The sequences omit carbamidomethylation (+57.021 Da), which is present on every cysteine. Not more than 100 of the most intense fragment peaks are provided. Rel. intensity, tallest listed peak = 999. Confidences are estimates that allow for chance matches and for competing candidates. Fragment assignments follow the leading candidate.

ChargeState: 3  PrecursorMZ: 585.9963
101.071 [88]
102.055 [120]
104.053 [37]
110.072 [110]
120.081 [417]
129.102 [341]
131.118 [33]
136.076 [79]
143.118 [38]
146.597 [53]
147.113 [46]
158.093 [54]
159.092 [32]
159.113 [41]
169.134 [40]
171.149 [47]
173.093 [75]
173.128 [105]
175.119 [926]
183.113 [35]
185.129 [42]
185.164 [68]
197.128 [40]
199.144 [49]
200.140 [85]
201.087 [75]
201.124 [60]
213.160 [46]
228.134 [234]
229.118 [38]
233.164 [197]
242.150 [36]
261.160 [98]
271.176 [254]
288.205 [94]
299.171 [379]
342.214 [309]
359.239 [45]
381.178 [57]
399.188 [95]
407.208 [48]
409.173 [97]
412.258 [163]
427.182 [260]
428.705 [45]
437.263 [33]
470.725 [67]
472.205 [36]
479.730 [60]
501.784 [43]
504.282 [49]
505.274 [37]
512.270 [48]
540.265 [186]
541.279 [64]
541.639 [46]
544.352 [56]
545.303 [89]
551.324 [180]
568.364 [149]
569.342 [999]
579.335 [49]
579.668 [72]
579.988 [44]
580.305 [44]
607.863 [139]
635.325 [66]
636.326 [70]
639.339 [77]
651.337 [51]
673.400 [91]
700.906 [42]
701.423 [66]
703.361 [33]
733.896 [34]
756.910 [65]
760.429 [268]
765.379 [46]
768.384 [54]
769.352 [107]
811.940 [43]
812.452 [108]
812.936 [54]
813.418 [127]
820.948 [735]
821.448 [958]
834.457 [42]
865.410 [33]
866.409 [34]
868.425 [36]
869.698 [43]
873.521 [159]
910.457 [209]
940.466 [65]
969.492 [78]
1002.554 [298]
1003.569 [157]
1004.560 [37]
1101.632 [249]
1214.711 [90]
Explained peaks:
175.119,y1
288.205,y2
545.303,y4
673.400,y5
760.429,y6
873.521,y7
437.263,y7²⁺
1002.554,y8
501.784,y8²⁺
1101.632,y9
551.324,y9²⁺
1214.711,y10
607.863,y10²⁺
158.093,y1-NH3
271.176,y2-NH3
866.409,b8-NH3
101.071,a1
579.988,p-H2O³⁺
580.305,p-NH3³⁺
102.055,imm(E)
Candidate peptides: {"QQEGVIVELSKEQIR": "50%", "QQEGVIVEISKEQIR": "50%"}
Mass alone cannot separate the I and L versions.

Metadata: The sample: material: tempeh; extract: SDS lysate, S-Trap tryptic peptides. Protein digestion was performed with trypsin. MS2 spectra: HCD, acquired on Orbitrap Exploris 480.